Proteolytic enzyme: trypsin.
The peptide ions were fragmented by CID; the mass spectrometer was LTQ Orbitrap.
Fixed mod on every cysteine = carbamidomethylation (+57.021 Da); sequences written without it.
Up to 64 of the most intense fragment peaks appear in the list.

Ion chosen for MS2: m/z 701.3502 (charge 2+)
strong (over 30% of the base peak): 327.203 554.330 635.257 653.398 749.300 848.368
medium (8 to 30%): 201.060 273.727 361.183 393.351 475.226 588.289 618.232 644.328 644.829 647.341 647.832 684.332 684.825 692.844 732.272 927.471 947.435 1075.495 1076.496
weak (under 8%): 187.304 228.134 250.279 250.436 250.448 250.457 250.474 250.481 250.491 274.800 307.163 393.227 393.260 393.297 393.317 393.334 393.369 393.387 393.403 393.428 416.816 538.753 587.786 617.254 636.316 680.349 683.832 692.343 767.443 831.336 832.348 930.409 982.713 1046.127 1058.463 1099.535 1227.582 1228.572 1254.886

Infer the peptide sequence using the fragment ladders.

Precursor (2+) at m/z 701.3502: neutral mass 1400.686 Da.

Stepping through the y ions from the C-terminus, beginning from water plus a proton (19.018):
y(n) 361.183: +342.165 = possibly R + W (order not shown)
y(n) 475.226: +114.043 = N
y(n) 635.257: +160.031 = C(+57.02)
y(n) 749.300: +114.043 = N
y(n) 848.368: +99.068 = V
y(n) 947.435: +99.067 = V
y(n) 1075.495: +128.060 = Q
Going from the last y ion to the whole peptide (MH+): 326.20 = residues left unassigned

b series, N-terminal end first, starting from the mass of a proton (1.007):
b2 228.134: +227.127 = possibly A + R, or L/I + N, or Q + V (order not shown)
b3 327.203: +99.069 = V
b5 554.330: +227.127 = possibly A + R, or L/I + N, or Q + V (order not shown)
b6 653.398: +99.068 = V
b7 767.443: +114.045 = N
b8 927.471: +160.028 = C(+57.02)
b(n) 1227.582: +300.111 = possibly H + Y, or N + W (order not shown)
Between the last b ion and the whole peptide (MH+ - H2O): 156.10 = R

The complement of y 361.183 lies 186.06 from b 1227.582: possibly W, or A + D, or E + G (order not shown)

Partial sequence: {227.127}VQVVNCN{186.06}R.

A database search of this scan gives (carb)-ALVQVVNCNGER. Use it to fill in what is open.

(carb)-AL accounts for the 227.127 gap (calc. 227.127).
GE accounts for the 186.06 gap (calc. 186.064).
Total: 1400.683 Da calculated, 1400.686 Da from the precursor.

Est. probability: 0.90
Explained peaks: b6 at 653.398; b5 at 554.330; y6 at 749.300; b3 at 327.203; y7 at 848.368; y5 at 635.257; b8 at 927.471; y4 at 475.226; y8 at 947.435; y3 at 361.183; y6-NH3 at 732.272; y11++ at 644.328; y9 at 1075.495; y5-NH3 at 618.232; p-H2O++ at 692.343; y7-NH3 at 831.336; y10++ at 587.786; y8-NH3 at 930.409; b2 at 228.134; b7 at 767.443; y9-NH3 at 1058.463; b11 at 1227.582